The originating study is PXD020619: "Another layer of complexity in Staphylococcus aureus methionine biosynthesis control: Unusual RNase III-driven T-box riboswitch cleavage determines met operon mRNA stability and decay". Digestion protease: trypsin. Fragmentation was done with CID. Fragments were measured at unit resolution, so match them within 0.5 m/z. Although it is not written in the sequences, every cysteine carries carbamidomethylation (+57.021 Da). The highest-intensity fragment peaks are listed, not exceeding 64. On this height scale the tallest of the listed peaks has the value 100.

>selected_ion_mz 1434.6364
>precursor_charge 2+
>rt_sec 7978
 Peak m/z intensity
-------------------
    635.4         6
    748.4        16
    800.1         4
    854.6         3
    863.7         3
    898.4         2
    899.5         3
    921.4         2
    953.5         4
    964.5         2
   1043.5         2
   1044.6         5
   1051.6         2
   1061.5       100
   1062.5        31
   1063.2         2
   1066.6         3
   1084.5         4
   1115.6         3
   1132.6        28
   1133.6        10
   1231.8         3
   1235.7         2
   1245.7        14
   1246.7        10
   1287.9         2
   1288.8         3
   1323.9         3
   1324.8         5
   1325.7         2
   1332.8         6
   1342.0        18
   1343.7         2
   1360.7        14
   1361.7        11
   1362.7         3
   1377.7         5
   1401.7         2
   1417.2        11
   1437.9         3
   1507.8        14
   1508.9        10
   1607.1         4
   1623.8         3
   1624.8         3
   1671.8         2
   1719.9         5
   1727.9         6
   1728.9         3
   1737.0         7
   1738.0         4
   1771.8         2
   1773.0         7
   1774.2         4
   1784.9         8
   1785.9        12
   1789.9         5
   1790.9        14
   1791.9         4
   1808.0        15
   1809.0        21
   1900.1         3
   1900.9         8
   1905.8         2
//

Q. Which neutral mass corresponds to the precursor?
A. Applying (m/z − 1.00728) × 2 yields 2867.258 Da.

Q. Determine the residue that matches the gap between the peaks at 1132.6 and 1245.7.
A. A difference of 113.1 is observed; it matches leucine or isoleucine (L/I), residue mass 113.1.

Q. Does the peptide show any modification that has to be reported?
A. No, none to report.

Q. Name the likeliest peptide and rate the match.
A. {"GEPTLELNDDGGYFDLAPTDLGENCR": "near certain, 99%"}

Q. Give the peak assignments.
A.
y5: 635.4
y6: 748.4
y8: 964.5
y9: 1061.5
y10: 1132.6
y11: 1245.7
y12: 1360.7
y13: 1507.8
y15: 1727.9
y16: 1784.9
y24 2+: 1342.0
b8: 854.6
b10: 1084.5
b15: 1623.8
b16: 1737.0
b17: 1808.0
y9-H2O: 1043.5
y10-NH3: 1115.6
b10-H2O: 1066.6
b16-NH3: 1719.9
b17-H2O: 1789.9
b17-NH3: 1790.9
y9 13C: 1062.5
y10 13C: 1133.6
y11 13C: 1246.7
y13 13C: 1508.9
b15 13C: 1624.8
y15 13C: 1728.9
b16 13C: 1738.0
b17-NH3 13C: 1791.9
b17 13C: 1809.0

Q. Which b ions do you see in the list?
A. b8, b10, b15, b16 and b17.

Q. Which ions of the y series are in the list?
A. y5, y6, y8, y9, y10, y11, y12, y13, y15, y16 and y24.

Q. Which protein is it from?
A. Glutamine synthetase (glnA, P0A040), residues 146 to 171 (shared; other genes: 3).

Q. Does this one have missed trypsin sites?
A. Missed cleavages: none.